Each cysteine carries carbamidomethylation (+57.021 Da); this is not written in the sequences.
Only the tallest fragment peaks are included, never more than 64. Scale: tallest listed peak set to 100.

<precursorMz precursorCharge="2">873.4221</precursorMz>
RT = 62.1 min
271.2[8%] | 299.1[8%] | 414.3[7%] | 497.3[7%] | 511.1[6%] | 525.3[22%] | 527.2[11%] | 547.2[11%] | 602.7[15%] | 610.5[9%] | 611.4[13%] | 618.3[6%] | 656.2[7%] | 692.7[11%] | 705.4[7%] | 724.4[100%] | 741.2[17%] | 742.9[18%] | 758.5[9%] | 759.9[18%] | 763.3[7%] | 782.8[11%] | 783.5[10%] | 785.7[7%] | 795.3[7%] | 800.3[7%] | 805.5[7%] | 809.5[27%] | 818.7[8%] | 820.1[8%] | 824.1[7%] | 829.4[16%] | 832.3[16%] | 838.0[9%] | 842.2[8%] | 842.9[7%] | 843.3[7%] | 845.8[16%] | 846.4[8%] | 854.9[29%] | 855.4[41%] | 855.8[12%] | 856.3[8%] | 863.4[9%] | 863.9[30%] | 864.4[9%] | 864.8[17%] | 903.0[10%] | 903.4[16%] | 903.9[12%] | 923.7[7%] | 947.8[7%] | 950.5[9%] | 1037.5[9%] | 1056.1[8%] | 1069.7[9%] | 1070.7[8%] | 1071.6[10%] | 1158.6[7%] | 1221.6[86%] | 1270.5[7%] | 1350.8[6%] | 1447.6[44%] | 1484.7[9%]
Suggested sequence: VGAAPEPSSSTSGAWSVR, almost certain
Mods: none | Molecular formula: C74H116N22O27 | Monoisotopic mass: 1744.8380 Da | Backbone bonds with an ion: 12 of 17 | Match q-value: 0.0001 | Source protein: NnrU domain-containing protein (AB1Y20_009191, A0AB34JZZ5) | Residues: 142-159 | Taxon: Prymnesium parvum | Precursor neutral mass: 1744.830 Da
Annotation: 271.2 = a4 | 299.1 = b4 | 497.3 = a6 | 525.3 = b6 | 547.2 = y4 | 611.4 = y12^2+ | 618.3 = y5 | 724.4 = y14^2+ | 759.9 = y15^2+ | 795.3 = y16^2+ | 824.1 = y17^2+ | 846.4 = y8-17 | 855.4 = a10 | 863.4 = y8 | 863.9 = precursor-18^2+ | 950.5 = y9 | 1037.5 = y10 | 1071.6 = b12 | 1221.6 = y12 | 1350.8 = y13 | 1447.6 = y14

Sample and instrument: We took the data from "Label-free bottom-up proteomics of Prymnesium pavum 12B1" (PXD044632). Sampled organism(s): Prymnesium parvum. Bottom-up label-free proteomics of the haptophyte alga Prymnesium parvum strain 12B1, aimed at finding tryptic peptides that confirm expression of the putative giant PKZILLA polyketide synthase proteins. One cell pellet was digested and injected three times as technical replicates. For digestion, trypsin was used. Precursors were fragmented using CID; instrument: Orbitrap Fusion. The fragment scans are low resolution (about ±0.5 m/z).